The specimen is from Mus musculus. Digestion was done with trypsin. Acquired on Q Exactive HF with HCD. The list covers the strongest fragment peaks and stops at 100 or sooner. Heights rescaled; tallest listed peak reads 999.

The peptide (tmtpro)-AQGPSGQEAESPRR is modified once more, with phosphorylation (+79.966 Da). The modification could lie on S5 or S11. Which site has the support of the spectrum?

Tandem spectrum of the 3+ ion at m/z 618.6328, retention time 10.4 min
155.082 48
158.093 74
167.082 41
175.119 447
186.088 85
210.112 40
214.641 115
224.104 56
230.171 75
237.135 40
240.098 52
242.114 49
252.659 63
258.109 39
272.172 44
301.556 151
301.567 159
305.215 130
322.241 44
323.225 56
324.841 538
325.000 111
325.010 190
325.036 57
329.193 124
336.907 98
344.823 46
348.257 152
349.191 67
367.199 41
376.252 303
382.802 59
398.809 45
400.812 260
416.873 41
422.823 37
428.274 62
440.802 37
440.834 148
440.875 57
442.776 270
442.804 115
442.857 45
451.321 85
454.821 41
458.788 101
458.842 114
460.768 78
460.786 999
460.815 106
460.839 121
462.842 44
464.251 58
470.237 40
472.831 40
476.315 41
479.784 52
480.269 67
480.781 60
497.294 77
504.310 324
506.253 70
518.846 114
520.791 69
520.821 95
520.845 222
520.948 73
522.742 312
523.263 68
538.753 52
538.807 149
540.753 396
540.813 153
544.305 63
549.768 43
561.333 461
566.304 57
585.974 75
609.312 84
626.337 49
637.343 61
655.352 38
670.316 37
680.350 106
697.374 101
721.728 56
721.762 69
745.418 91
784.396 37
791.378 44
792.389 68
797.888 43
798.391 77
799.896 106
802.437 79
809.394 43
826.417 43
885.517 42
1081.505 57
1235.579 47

There is a fit between b5+ at 745.418 and b6+ at 802.437 and S11, and none between b5+ at 745.418 and b6+ at 802.437 and S5. The residue carrying it is S11: (tmtpro)-AQGPSGQEAES(ph)PRR.

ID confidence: 99%
What each peak is:
y1+: 175.119
y3+: 428.274
y3++: 214.641
b1+: 376.252
b2+: 504.310
b3+: 561.333
b5+: 745.418
b6+: 802.437
y1-NH3+: 158.093
y4-H3PO4+: 497.294
y5-H3PO4+: 626.337
y6-H3PO4+: 697.374
y6-H3PO4++: 349.191
y7-H3PO4+: 826.417
y9-H3PO4++: 506.253
y10-H3PO4++: 549.768
b3-NH3+: 544.305
a1+: 348.257
a2+: 476.315
prec-H3PO4+++: 585.974
internal GPS-H2O: 224.104
internal GPS: 242.114
cleaved tag: 305.215